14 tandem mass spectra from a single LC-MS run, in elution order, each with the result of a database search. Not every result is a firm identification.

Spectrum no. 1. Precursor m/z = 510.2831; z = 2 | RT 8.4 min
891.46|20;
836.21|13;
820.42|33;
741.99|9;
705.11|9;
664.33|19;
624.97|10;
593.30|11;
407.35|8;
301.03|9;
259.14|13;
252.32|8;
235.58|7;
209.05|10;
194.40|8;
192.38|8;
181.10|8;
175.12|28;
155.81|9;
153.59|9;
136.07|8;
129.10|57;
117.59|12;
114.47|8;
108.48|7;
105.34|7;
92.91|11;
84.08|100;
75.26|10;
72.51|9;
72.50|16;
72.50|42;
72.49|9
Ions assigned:
m/z 84.08: immonium K-NH3
m/z 136.07: immonium Y
m/z 175.12: y1
m/z 259.14: y2-NH3
m/z 593.30: y5
m/z 664.33: y6
m/z 820.42: y8
m/z 891.46: y9
Candidate: KAGVAPYGTR
Confidence in the match: 99%
Calculated monoisotopic mass: 1018.5560 Da
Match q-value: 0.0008
Measured neutral mass: 1018.552 Da

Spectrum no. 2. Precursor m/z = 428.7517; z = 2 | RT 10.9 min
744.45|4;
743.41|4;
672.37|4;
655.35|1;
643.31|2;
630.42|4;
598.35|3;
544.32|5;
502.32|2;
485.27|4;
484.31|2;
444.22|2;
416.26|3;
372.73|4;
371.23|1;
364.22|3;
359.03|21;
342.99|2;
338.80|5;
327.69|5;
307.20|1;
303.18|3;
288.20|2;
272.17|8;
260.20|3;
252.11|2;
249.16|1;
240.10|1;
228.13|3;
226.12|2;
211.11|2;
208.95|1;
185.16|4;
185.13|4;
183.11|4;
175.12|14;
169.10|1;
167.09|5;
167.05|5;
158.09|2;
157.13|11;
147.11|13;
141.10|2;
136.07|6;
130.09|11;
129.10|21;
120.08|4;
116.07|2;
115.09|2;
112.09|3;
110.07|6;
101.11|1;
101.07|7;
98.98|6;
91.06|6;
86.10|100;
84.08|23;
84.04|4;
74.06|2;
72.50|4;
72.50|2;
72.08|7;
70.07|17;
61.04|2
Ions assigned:
m/z 84.04: immonium Q-NH3
m/z 86.10: immonium L/I
m/z 101.07: immonium Q
m/z 112.09: immonium R-NH3
m/z 157.13: a2
m/z 158.09: y1-NH3
m/z 175.12: y1
m/z 185.13: b2
m/z 288.20: y2
m/z 416.26: y3
m/z 544.32: y4
m/z 655.35: y5-NH3
m/z 672.37: y5
m/z 743.41: y6
Candidate: LAQQQLR
Confidence in the match: 99%
Calculated monoisotopic mass: 855.4926 Da
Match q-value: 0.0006
Measured neutral mass: 855.489 Da
Looks chimeric with: LNKELIK (2+, m/z 429.27): y1 147.11, b2 228.13, y2 260.20, b4 485.27, y4 502.32, y5 630.42, y6 744.45

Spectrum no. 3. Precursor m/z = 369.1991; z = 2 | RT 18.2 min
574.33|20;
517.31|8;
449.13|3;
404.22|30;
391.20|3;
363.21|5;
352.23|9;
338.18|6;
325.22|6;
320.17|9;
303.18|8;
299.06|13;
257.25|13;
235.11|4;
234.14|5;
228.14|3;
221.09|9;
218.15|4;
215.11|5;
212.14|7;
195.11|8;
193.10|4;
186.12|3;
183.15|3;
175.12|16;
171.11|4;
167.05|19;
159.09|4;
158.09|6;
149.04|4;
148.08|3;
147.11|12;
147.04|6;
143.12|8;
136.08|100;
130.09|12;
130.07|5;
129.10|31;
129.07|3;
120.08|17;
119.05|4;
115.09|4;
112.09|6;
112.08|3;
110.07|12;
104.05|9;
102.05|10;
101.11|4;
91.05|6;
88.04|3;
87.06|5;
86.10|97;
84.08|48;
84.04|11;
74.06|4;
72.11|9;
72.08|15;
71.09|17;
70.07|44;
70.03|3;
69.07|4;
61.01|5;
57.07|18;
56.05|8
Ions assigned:
m/z 74.06: immonium T
m/z 86.10: immonium L/I
m/z 112.09: immonium R-NH3
m/z 136.08: immonium Y
m/z 158.09: y1-NH3
m/z 175.12: y1
m/z 193.10: a2
m/z 215.11: y2-NH3
m/z 221.09: b2
m/z 303.18: y3
m/z 404.22: y4
m/z 517.31: y5
m/z 574.33: y6
Candidate: YGLTAGR
Confidence in the match: 75%
Could also be: YGITAGR, 10%
The sequence fits with Ile and with Leu.
Measured neutral mass: 736.384 Da

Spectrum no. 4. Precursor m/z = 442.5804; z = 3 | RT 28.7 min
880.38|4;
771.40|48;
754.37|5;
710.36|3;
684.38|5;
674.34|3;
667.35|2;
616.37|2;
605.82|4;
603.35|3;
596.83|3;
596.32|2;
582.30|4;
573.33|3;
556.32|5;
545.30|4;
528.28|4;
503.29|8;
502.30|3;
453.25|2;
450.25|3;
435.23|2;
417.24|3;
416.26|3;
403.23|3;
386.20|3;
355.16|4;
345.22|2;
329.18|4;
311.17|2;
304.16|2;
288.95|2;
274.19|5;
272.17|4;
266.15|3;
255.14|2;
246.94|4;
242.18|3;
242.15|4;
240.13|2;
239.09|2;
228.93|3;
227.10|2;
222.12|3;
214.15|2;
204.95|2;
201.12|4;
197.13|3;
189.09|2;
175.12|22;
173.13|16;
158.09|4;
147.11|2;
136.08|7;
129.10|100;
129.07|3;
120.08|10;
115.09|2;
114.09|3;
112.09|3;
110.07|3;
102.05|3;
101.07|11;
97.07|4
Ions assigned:
m/z 101.07: immonium Q
m/z 102.05: immonium E
m/z 112.09: immonium R-NH3
m/z 158.09: y1-NH3
m/z 175.12: y1
m/z 345.22: y3
m/z 416.26: y4
m/z 453.25: b5
m/z 503.29: y5
m/z 528.28: y11-NH3 2+
m/z 582.30: b6
m/z 616.37: y6
m/z 710.36: b7
Candidate: RPAAGEQLSALGR
Confidence in the match: 90%
Calculated monoisotopic mass: 1324.7211 Da
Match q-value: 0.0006
Measured neutral mass: 1324.719 Da

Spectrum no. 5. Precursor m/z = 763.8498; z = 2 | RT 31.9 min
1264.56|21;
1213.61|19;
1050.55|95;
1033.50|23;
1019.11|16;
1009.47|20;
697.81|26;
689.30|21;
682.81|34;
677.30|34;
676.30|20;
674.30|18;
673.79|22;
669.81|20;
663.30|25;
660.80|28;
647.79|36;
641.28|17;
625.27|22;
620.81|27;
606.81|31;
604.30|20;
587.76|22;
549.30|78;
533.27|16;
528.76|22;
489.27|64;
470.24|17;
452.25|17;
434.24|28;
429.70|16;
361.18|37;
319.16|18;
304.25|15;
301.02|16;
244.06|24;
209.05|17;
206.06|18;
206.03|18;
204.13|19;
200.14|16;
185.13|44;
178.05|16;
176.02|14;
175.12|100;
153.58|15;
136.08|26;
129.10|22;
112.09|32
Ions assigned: no assignments
Candidate: unidentified
Measured neutral mass: 1525.685 Da

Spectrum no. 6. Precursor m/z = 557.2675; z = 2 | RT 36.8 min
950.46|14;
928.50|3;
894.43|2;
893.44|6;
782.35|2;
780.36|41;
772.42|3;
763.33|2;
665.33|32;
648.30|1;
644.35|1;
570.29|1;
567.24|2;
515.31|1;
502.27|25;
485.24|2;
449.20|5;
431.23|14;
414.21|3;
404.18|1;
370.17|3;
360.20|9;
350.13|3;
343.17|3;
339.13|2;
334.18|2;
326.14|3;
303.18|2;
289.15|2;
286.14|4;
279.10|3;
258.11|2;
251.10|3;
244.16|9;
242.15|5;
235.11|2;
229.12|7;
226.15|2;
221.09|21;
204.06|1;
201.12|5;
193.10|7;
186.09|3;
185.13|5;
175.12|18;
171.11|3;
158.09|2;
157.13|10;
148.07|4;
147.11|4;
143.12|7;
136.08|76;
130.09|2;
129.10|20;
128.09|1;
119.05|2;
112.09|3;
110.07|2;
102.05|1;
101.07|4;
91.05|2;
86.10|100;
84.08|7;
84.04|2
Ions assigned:
m/z 84.04: immonium Q-NH3
m/z 86.10: immonium L/I
m/z 101.07: immonium Q
m/z 112.09: immonium R-NH3
m/z 136.08: immonium Y
m/z 143.12: int(GI-CO)
m/z 158.09: y1-NH3
m/z 171.11: int(GI)
m/z 175.12: y1
m/z 186.09: int(GQ)
m/z 193.10: a2
m/z 201.12: int(ID-CO)
m/z 221.09: b2
m/z 229.12: int(ID)
m/z 235.11: int(YA)
m/z 251.10: int(DY-CO)
m/z 279.10: int(DY)
m/z 286.14: int(GID)
m/z 303.18: y2
m/z 334.18: b3
m/z 343.17: y3-NH3
m/z 350.13: int(DYA)
m/z 360.20: y3
m/z 414.21: y4-NH3
m/z 431.23: y4
m/z 449.20: b4
m/z 485.24: y5-NH3
m/z 502.27: y5
m/z 648.30: y6-NH3
m/z 665.33: y6
m/z 763.33: y7-NH3
m/z 780.36: y7
m/z 893.44: y8
m/z 950.46: y9
Candidate: YGIDYAAGQR
Confidence in the match: 99%
Calculated monoisotopic mass: 1112.5251 Da
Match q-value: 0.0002
Measured neutral mass: 1112.520 Da
Looks chimeric with: LAGVQESALPK (2+, m/z 556.82): y1 147.11, b2 185.13, b3 242.15, y2 244.16, y6 644.35, y7 772.42, y9 928.50

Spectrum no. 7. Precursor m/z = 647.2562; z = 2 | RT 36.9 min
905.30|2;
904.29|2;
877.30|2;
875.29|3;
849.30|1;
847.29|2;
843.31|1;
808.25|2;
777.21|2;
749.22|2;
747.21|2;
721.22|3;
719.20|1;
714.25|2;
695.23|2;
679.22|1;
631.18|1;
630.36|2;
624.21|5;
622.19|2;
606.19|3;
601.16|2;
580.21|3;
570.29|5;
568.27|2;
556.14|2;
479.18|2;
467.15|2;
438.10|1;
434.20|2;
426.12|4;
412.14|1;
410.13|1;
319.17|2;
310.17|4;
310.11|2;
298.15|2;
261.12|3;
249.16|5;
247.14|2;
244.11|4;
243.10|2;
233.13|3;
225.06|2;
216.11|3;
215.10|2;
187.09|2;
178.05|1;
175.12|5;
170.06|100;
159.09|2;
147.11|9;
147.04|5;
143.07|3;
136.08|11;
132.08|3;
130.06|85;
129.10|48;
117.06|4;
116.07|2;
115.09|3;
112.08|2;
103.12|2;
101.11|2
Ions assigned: no assignments
Candidate: not identified
Measured neutral mass: 1292.498 Da

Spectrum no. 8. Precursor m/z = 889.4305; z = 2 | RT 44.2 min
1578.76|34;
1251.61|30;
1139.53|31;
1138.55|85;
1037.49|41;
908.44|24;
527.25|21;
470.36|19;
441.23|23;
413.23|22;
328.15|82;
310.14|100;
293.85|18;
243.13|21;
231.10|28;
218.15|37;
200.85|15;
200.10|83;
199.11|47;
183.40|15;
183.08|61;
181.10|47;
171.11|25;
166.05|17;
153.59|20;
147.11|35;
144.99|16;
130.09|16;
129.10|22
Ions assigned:
m/z 129.10: y1-H2O
m/z 130.09: y1-NH3
m/z 147.11: y1
m/z 171.11: int(PT-CO)
m/z 181.10: int(PT-H2O)
m/z 183.08: b2-NH3
m/z 199.11: int(PT)
m/z 200.10: b2
m/z 218.15: y2
m/z 231.10: int(TE)
m/z 243.13: int(EI)
m/z 310.14: int(PTE-H2O)
m/z 328.15: int(PTE)
m/z 441.23: int(PTEI)
m/z 527.25: b5
m/z 908.44: y9
m/z 1037.49: y10
m/z 1138.55: y11
m/z 1251.61: y12
m/z 1578.76: y15
Candidate: AQPTEITENSSSMAIAK
Confidence in the match: 90%
Calculated monoisotopic mass: 1776.8564 Da
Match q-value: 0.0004
Measured neutral mass: 1776.846 Da

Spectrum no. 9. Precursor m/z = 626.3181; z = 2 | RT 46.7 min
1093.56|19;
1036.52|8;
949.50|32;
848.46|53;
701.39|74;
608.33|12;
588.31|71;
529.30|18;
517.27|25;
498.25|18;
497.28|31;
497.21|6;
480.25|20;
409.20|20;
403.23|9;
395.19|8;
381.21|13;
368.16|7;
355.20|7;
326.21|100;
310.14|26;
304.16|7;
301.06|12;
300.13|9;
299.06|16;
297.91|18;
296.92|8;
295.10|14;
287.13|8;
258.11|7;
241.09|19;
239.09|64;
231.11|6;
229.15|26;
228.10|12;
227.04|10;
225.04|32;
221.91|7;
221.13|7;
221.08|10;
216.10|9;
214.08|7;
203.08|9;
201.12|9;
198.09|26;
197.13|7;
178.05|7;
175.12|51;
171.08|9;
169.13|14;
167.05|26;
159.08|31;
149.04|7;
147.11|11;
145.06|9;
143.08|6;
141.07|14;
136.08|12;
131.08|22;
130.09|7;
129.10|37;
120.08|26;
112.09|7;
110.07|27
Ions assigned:
m/z 112.09: immonium R-NH3
m/z 120.08: immonium F
m/z 131.08: a2
m/z 141.07: b2-H2O
m/z 159.08: b2
m/z 175.12: y1
m/z 198.09: b3-H2O
m/z 216.10: b3
m/z 287.13: y2-NH3
m/z 304.16: y2
m/z 403.23: y3
m/z 517.27: y4
m/z 588.31: y5
m/z 701.39: y6
m/z 848.46: y7
m/z 949.50: y8
m/z 1093.56: y10
Candidate: ASGSTFLANVER
Confidence in the match: 99%
Calculated monoisotopic mass: 1250.6255 Da
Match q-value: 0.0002
Measured neutral mass: 1250.622 Da

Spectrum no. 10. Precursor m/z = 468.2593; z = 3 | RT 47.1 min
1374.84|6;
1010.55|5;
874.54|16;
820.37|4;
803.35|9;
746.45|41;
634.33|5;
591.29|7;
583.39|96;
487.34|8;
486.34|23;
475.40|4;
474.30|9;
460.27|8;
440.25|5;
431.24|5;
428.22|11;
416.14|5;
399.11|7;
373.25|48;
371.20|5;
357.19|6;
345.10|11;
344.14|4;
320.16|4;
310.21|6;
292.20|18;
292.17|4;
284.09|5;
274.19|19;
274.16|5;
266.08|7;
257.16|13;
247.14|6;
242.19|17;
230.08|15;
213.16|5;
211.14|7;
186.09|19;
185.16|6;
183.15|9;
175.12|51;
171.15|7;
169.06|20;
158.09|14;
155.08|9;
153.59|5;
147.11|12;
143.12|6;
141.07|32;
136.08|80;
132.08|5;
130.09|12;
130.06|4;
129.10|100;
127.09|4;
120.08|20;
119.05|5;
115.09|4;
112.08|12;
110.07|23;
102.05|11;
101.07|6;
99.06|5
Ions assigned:
m/z 136.08: immonium Y
m/z 158.09: a2
m/z 169.06: b2-NH3
m/z 175.12: y1
m/z 183.15: int(PL-CO)
m/z 185.16: int(LV-CO)
m/z 186.09: b2
m/z 211.14: int(PL)
m/z 213.16: int(LV)
m/z 230.08: int(ND)
m/z 242.19: int(LK)
m/z 257.16: y2-NH3
m/z 274.19: y2
m/z 284.09: b3-NH3
m/z 292.20: y5 2+
m/z 310.21: int(PLV)
m/z 320.16: b6-H2O 2+
m/z 344.14: int(DDL)
m/z 345.10: int(NDD)
m/z 373.25: y3
m/z 399.11: b4-NH3
m/z 416.14: b4
m/z 486.34: y4
m/z 583.39: y5
m/z 746.45: y6
m/z 803.35: b7-NH3
m/z 874.54: y7
Candidate: ANDDLKYPLVVR
Confidence in the match: 99%
Calculated monoisotopic mass: 1401.7616 Da
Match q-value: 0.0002
Measured neutral mass: 1401.756 Da

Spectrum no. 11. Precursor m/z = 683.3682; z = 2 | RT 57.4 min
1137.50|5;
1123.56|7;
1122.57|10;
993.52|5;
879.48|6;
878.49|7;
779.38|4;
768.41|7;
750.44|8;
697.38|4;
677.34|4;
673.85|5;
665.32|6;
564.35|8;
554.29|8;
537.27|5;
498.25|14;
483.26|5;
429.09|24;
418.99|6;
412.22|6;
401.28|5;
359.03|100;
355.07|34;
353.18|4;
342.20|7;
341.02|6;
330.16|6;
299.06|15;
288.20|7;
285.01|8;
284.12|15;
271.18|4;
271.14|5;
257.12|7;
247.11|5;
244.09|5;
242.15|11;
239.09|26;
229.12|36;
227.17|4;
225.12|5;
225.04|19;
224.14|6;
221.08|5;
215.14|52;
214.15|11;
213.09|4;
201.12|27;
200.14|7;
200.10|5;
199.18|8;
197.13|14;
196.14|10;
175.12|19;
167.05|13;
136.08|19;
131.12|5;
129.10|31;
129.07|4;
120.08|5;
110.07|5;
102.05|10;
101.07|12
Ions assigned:
m/z 101.07: immonium Q
m/z 197.13: y2-H2O
m/z 201.12: a2
m/z 215.14: y2
m/z 229.12: b2
m/z 271.14: int(QAA)
m/z 271.18: int(AAK)
m/z 284.12: int(PAD)
m/z 330.16: y3
m/z 342.20: b3
m/z 412.22: int(KPAD)
m/z 498.25: y5
m/z 697.38: y7
m/z 768.41: y8
Candidate: DLLQQAAKPADPV
Confidence in the match: 99%
Calculated monoisotopic mass: 1364.7300 Da
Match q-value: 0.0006
Measured neutral mass: 1364.722 Da

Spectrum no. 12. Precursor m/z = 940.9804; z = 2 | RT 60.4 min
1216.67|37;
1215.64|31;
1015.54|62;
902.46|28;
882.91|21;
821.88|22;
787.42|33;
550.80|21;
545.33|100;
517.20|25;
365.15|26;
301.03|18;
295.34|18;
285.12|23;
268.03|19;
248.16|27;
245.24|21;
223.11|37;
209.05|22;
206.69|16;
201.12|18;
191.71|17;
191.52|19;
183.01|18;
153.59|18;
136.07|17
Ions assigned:
m/z 136.07: immonium Y
m/z 201.12: int(TV)
m/z 223.11: a2
m/z 248.16: y2
m/z 365.15: b3
m/z 545.33: y5
m/z 787.42: y8
m/z 902.46: y9
m/z 1015.54: y10
m/z 1215.64: y12
Candidate: SYNSTLTVLDGGQPTVTK
Confidence in the match: 90%
Calculated monoisotopic mass: 1879.9527 Da
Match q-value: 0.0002
Measured neutral mass: 1879.946 Da

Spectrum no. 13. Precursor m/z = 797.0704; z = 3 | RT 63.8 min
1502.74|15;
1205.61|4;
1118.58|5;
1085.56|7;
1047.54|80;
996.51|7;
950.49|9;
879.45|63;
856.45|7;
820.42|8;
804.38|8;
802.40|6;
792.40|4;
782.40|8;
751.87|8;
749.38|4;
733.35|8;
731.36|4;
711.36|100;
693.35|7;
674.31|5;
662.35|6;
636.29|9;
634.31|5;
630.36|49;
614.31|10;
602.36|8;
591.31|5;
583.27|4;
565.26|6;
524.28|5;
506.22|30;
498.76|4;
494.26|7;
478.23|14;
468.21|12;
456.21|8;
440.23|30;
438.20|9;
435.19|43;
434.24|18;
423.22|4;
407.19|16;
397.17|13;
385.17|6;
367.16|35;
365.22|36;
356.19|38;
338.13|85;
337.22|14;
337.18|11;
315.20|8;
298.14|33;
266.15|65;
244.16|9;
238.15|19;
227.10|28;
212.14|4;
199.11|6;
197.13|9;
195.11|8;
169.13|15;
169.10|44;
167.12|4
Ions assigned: no assignments
Candidate: no reliable match
Measured neutral mass: 2388.189 Da

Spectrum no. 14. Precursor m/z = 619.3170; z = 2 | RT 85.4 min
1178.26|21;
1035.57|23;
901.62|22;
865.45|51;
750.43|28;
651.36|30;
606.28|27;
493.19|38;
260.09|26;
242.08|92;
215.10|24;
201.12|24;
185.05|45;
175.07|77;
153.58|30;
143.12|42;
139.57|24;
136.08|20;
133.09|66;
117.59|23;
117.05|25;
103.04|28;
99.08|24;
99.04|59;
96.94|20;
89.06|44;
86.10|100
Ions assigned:
m/z 86.10: immonium L/I
m/z 136.08: immonium Y
m/z 175.07: a2
m/z 185.05: b2-H2O
m/z 215.10: int(DV)
m/z 242.08: b3-H2O
m/z 260.09: b3
m/z 651.36: y5
m/z 750.43: y6
m/z 1035.57: y9
Candidate: DSGLDVYDLIK
Confidence in the match: 90%
Calculated monoisotopic mass: 1236.6238 Da
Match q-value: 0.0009
Measured neutral mass: 1236.619 Da

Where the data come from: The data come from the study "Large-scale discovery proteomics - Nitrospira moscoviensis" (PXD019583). Derived from Nitrospira moscoviensis. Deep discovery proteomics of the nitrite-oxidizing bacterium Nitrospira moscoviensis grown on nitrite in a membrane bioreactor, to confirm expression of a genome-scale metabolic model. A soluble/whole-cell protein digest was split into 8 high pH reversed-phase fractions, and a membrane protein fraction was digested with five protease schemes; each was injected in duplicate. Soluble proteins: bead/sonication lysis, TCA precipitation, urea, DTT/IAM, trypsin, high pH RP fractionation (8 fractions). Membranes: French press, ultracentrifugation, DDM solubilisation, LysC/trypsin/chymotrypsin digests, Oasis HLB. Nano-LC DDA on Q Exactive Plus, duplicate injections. Conditions of this sample: run type: fraction series; strain: M-1; genome: NZ_CP011801.1; material: cells; medium: NOB mineral salts medium with nitrite; setting: membrane bioreactor, steady state; extract: soluble protein fraction, high pH reversed-phase fractionated; fraction: high pH fraction 3. Proteins were proteolysed with trypsin.